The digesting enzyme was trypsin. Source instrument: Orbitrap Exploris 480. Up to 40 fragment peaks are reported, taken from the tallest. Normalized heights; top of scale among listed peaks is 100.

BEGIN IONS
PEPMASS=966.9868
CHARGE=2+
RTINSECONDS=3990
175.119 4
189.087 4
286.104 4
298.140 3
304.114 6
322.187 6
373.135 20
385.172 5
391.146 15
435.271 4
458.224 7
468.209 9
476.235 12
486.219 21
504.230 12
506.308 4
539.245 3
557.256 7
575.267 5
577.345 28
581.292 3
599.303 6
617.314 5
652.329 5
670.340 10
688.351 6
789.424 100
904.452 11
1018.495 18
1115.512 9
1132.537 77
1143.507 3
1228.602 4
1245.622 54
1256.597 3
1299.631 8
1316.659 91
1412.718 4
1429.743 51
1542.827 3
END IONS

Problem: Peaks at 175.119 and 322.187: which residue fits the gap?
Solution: That is a gap of 147.068, so it matches phenylalanine (F) (residue mass 147.068).

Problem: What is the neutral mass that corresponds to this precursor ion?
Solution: The calculation (m/z − 1.00728) × 2 returns 1931.959 Da.

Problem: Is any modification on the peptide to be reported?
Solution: The answer is no.

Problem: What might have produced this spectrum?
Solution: TSDSIIAINNDPDAAIFR 99%

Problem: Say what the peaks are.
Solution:
175.119 → y1
322.187 → y2
435.271 → y3
506.308 → y4
577.345 → y5
789.424 → y7
904.452 → y8
1018.495 → y9
1132.537 → y10
1245.622 → y11
1316.659 → y12
1429.743 → y13
1542.827 → y14
189.087 → b2
304.114 → b3
391.146 → b4
504.230 → b5
617.314 → b6
688.351 → b7
1115.512 → y10-NH3
1228.602 → y11-NH3
1299.631 → y12-NH3
1412.718 → y13-NH3
286.104 → b3-H2O
373.135 → b4-H2O
486.219 → b5-H2O
599.303 → b6-H2O
670.340 → b7-H2O
476.235 → a5

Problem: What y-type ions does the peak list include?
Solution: y1, y2, y3, y4, y5, y7, y8, y9, y10, y11, y12, y13 and y14.

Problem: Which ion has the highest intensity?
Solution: For m/z 789.424, the assignment is y7: the last 7 residues (PDAAIFR), charge 1+.